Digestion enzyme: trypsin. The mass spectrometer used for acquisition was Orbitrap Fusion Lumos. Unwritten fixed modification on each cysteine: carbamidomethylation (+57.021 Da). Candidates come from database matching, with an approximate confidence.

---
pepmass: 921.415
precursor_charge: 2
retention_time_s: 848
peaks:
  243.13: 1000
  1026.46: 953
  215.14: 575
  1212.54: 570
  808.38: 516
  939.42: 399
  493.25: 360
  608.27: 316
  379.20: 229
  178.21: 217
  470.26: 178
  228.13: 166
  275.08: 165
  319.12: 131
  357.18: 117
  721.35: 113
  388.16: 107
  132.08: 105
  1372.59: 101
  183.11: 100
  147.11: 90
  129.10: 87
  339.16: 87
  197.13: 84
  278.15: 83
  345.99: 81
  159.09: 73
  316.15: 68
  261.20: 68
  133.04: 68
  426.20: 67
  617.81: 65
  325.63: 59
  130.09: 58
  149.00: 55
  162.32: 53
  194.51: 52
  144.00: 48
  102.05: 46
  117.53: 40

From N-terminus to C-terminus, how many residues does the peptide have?
Residues: 15.

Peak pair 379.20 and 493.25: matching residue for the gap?
The difference is 114.05, which corresponds to asparagine (N), residue mass 114.04.

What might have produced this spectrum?
LELNCWSMSLDNTMK
Match probability: 99%

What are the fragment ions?
  243.13 b2
  1026.46 y9
  215.14 a2
  1212.54 y10
  808.38 y7
  939.42 y8
  493.25 y4
  608.27 y5
  379.20 y3
  470.26 b4
  228.13 LN internal
  275.08 NC internal
  357.18 ELN internal
  721.35 y6
  388.16 LNC internal
  1372.59 y11
  147.11 y1
  129.10 y1-H2O
  339.16 ELN-H2O internal
  278.15 y2
  159.09 W immonium
  316.15 SLD internal
  133.04 C(cam) immonium
  130.09 y1-NH3
  102.05 E immonium

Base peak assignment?
The m/z 243.13 peak is b2, meaning the first 2 residues (LE), charge 1+.

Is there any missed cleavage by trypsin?
Zero.

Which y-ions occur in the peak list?
y1, y2, y3, y4, y5, y6, y7, y8, y9, y10 and y11.

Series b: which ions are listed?
b2 and b4.